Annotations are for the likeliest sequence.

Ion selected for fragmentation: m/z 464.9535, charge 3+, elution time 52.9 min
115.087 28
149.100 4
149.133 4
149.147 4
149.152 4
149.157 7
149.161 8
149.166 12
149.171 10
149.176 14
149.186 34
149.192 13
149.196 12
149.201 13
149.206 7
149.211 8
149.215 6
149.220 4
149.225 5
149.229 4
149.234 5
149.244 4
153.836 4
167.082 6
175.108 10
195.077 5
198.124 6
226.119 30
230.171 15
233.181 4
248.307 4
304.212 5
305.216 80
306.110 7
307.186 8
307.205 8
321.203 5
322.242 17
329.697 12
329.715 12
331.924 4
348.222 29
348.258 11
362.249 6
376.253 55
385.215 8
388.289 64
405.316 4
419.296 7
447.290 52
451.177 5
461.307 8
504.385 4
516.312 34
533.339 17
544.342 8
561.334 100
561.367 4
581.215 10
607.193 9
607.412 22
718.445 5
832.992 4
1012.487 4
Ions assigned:
175.11	y(2) +VG
607.41	y(3) +K(tmtpro)
304.21	y(3)++
376.25	b(1) +(tmtpro)-A
447.29	b(2) +A
561.33	b(3) +N
718.45	y(4)-NH3
348.26	a(1)
419.30	a(2)
533.34	a(3)
305.22	cleaved tag
Rank 1: (tmtpro)-AANPQK(tmtpro)VG
ID confidence: 90%
Molecular formula: C49[13C]14H107N13[15N]4O17
Protein match: RNA-binding protein Nova-1 (Nova1, Q9JKN6)
Protein positions: 500-507
Organism: Mus musculus
Residues whose order the peaks leave open: P4-Q5, V7-G8

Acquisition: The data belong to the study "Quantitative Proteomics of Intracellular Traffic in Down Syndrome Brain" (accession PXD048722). The sample was obtained from Mus musculus. Recorded for this sample: strain: Ts65Dn x B6C3F1 offspring; material: cerebral cortex synaptic fraction; extract: Triton-insoluble synaptic fraction. The digesting enzyme was trypsin. Acquired on Orbitrap Fusion.